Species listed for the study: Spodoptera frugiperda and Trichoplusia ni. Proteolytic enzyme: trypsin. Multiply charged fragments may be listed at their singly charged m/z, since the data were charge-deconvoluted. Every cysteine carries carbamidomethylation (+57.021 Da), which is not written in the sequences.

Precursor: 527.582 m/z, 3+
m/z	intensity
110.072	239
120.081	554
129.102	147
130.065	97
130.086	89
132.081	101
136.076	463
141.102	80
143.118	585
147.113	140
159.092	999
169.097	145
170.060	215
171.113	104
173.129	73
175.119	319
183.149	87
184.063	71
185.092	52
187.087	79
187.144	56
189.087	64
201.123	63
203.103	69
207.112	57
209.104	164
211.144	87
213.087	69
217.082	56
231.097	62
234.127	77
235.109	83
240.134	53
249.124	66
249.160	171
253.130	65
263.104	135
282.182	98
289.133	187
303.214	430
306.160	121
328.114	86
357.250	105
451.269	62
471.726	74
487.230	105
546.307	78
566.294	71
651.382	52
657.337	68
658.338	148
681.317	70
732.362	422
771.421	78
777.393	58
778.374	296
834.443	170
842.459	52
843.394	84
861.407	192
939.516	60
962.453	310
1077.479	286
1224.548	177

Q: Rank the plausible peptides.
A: GLWFDTEGEQDKR
Estimated probability: 0.99

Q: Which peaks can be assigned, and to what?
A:
* 175.119 = y(1)
* 303.214 = y(2)
* 732.362 = y(6)
* 861.407 = y(7)
* 962.453 = y(8)
* 1077.479 = y(9)
* 1224.548 = y(10)
* 171.113 = b(2)
* 657.337 = y(5)-H2O
* 843.394 = y(7)-H2O
* 143.118 = a(2)
* 189.087 = int. DT-CO
* 203.103 = int. TE-CO
* 213.087 = int. TE-H2O
* 217.082 = int. DT
* 231.097 = int. TE
* 235.109 = int. FD-CO
* 263.104 = int. FD
* 120.081 = imm(F)
* 159.092 = imm(W)